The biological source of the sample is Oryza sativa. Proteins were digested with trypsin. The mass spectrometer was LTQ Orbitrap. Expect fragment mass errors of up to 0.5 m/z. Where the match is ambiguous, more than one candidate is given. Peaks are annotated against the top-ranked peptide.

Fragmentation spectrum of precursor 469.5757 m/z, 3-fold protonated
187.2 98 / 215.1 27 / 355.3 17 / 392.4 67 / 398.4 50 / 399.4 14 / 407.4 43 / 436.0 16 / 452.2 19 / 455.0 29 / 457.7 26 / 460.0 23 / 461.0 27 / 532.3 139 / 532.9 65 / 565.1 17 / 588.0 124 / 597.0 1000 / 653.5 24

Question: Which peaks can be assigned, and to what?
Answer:
y6^2+: 407.4
y8^2+ +HL: 532.3
y9^2+ +E: 597.0
y10^2+ +I: 653.5
b2 +TI: 215.1
y9-H2O^2+: 588.0
a2: 187.2

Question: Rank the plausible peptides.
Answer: TIEHLREEHSR
Confidence in the match: firm, 99%
Alternative assignments: n/a

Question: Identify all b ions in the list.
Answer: b2.

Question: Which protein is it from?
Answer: Uncharacterized protein (OsJ_16146, B9FCH2), residues 1229 to 1239; the same sequence is also encoded elsewhere (other genes: 2).

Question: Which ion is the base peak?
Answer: The signal at m/z 597.0 is annotated y9^2+: the last 9 residues (EHLREEHSR), charge 2+.

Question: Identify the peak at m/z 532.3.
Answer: m/z 532.3 corresponds to y8^2+, i.e. the last 8 residues (HLREEHSR), charge 2+.